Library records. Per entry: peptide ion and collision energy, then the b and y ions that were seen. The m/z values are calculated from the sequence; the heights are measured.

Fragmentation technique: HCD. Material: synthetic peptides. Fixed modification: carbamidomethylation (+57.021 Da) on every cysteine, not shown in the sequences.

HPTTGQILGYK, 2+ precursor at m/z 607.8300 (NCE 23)
147.113 (7)[y1]  235.119 (65)[b2]  310.176 (1)[y2]  336.167 (2)[b3]
367.198 (6)[y3]  453.246 (2)[b9++]  480.282 (4)[y4]  534.777 (2)[b10++]
539.301 (100)[y10++]  735.378 (2)[b7]  778.446 (2)[y7]  848.462 (3)[b8]
879.493 (6)[y8]  905.484 (4)[b9]  980.541 (49)[y9]  1068.547 (5)[b10]
1077.594 (30)[y10]

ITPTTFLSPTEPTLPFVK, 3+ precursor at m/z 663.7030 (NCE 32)
147.113 (15)[y1]  197.128 (6)[y3++]  215.139 (51)[b2]  246.181 (11)[y2]
312.192 (2)[b3]  393.250 (5)[y3]  401.247 (16)[y7++]  413.239 (3)[b4]
490.302 (100)[y4]  564.819 (16)[y10++]  603.386 (8)[y5]  608.335 (2)[y11++]
661.356 (13)[b6]  704.434 (7)[y6]  738.411 (3)[y13++]  774.440 (6)[b7]
801.487 (51)[y7]  861.472 (3)[b8]  930.529 (11)[y8]  1031.577 (7)[y9]
1128.630 (20)[y10]  1215.662 (7)[y11]  1328.746 (3)[y12]

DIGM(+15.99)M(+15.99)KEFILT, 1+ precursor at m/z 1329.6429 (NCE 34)
229.118 (18)[b2]  286.140 (78)[b3]  433.175 (100)[b4]  580.211 (41)[b5]
708.305 (28)[b6]  750.440 (40)[y6]  837.348 (76)[b7]  897.475 (11)[y7]
984.417 (75)[b8]  1097.501 (39)[b9]  1101.532 (10)[y9]  1210.585 (12)[b10]

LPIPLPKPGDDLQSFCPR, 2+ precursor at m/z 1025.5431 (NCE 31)
175.119 (4)[y1]  211.144 (37)[b2]  272.172 (3)[y2]  324.228 (19)[b3]
421.281 (16)[b4]  534.365 (17)[b5]  646.290 (19)[y11++]  758.864 (60)[y13++]
815.406 (4)[y14++]  863.933 (100)[y15++]  907.445 (13)[y7]  920.475 (8)[y16++]
969.001 (9)[y17++]  1022.472 (11)[y8]  1028.614 (3)[b10]  1291.574 (47)[y11]
1419.669 (3)[y12]  1516.721 (28)[y13]  1726.858 (3)[y15]

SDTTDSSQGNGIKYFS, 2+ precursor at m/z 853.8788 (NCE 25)
203.066 (21)[b2]  253.118 (69)[y2]  304.114 (42)[b3]  405.162 (9)[b4]
416.182 (28)[y3]  520.189 (27)[b5]  544.277 (100)[y4]  607.221 (28)[b6]
657.361 (34)[y5]  714.382 (43)[y6]  727.823 (90)[b14++]  752.849 (28)[y14++]
801.358 (66)[b15++]  822.311 (29)[b8]  828.425 (9)[y7]  885.446 (53)[y8]
993.376 (12)[b10]  1013.505 (20)[y9]  1050.397 (10)[b11]  1100.537 (51)[y10]
1163.481 (52)[b12]  1187.569 (49)[y11]  1291.576 (30)[b13]  1302.596 (47)[y12]
1403.644 (18)[y13]  1454.639 (46)[b14]

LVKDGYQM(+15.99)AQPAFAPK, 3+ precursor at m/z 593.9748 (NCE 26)
147.113 (1)[y1]  213.160 (16)[b2]  244.166 (16)[y2]  315.203 (7)[y3]
315.684 (13)[y6++]  341.255 (1)[b3]  402.716 (6)[b7++]  456.282 (2)[b4]
462.271 (4)[y4]  476.234 (13)[b8++]  488.750 (4)[y9++]  511.752 (8)[b9++]
533.308 (3)[y5]  552.779 (3)[y10++]  575.782 (6)[b10++]  630.361 (100)[y6]
676.366 (4)[b6]  758.420 (12)[y7]  784.382 (37)[y14++]  804.425 (8)[b7]
829.457 (19)[y8]  833.917 (8)[y15++]  951.460 (3)[b8]  976.492 (6)[y9]
1022.498 (6)[b9]  1150.556 (4)[b10]

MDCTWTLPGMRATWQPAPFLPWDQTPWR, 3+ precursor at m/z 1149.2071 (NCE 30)
175.119 (6)[y1]  247.075 (5)[b2]  407.105 (11)[b3]  458.251 (9)[y3]
508.153 (6)[b4]  543.262 (20)[y8++]  559.299 (5)[y4]  599.804 (8)[y9++]
687.357 (26)[y5]  694.232 (8)[b5]  721.864 (21)[y11++]  795.280 (5)[b6]
802.384 (8)[y6]  805.909 (15)[y13++]  908.364 (8)[b7]  966.931 (4)[b16++]
1085.516 (100)[y8]  1192.591 (3)[y19++]  1198.600 (14)[y9]  1269.629 (76)[y21++]
1326.171 (12)[y22++]  1345.669 (5)[y10]  1376.694 (18)[y23++]  1442.722 (60)[y11]
1513.759 (6)[y12]  1610.811 (30)[y13]  1707.744 (6)[b14]  1835.803 (11)[b15]

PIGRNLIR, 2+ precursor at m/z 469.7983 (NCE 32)
175.119 (100)[y1]  211.144 (16)[b2]  268.166 (2)[b3]  269.658 (3)[b5++]
288.203 (5)[y2]  326.200 (15)[b6++]  336.219 (2)[y5++]  364.730 (11)[y6++]
382.742 (3)[b7++]  401.287 (4)[y3]  421.272 (12)[y7++]  424.267 (7)[b4]
515.330 (15)[y4]  538.310 (6)[b5]  651.394 (27)[b6]  728.453 (6)[y6]
764.478 (47)[b7]  841.537 (2)[y7]

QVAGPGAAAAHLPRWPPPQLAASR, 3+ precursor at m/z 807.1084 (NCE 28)
175.119 (11)[y1]  228.134 (41)[b2]  299.171 (22)[b3]  356.193 (9)[b4]
688.383 (16)[y12++]  813.455 (13)[y14++]  848.973 (13)[y15++]  884.492 (27)[y16++]
920.010 (37)[y17++]  955.529 (10)[y18++]  984.040 (13)[y19++]  1032.566 (56)[y20++]
1061.077 (59)[y21++]  1096.595 (100)[y22++]

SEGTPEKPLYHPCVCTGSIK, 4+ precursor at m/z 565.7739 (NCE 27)
147.113 (3)[y1]  217.082 (31)[b2]  260.197 (1)[y2]  274.103 (3)[b3]
333.168 (1)[y6++]  347.229 (1)[y3]  375.151 (4)[b4]  404.250 (1)[y4]
462.717 (1)[y8++]  472.204 (1)[b5]  505.298 (1)[y5]  511.244 (37)[y9++]
511.251 (37)[y13+++]  532.589 (1)[b14+++]  553.950 (2)[y14+++]  579.773 (1)[y10++]
596.964 (1)[y15+++]  601.246 (1)[b6]  620.304 (2)[b11++]  629.315 (71)[y16+++]
661.305 (1)[y11++]  662.997 (7)[y17+++]  665.329 (2)[y6]  682.005 (100)[y18+++]
705.328 (1)[b19+++]  717.847 (1)[y12++]  725.019 (19)[y19+++]  748.846 (1)[b13++]
764.397 (2)[y7]  766.373 (24)[y13++]  798.380 (1)[b14++]  830.421 (4)[y14++]
894.942 (1)[y15++]  924.428 (1)[y8]  943.469 (7)[y16++]  1021.481 (5)[y9]
1022.503 (2)[y18++]  1102.542 (1)[b10]

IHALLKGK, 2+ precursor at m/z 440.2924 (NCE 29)
147.113 (38)[y1]  204.134 (13)[y2]  251.150 (62)[b2]  322.187 (21)[b3]
332.229 (14)[y3]  383.750 (100)[y7++]  435.271 (7)[b4]  445.313 (6)[y4]
558.397 (18)[y5]  629.434 (78)[y6]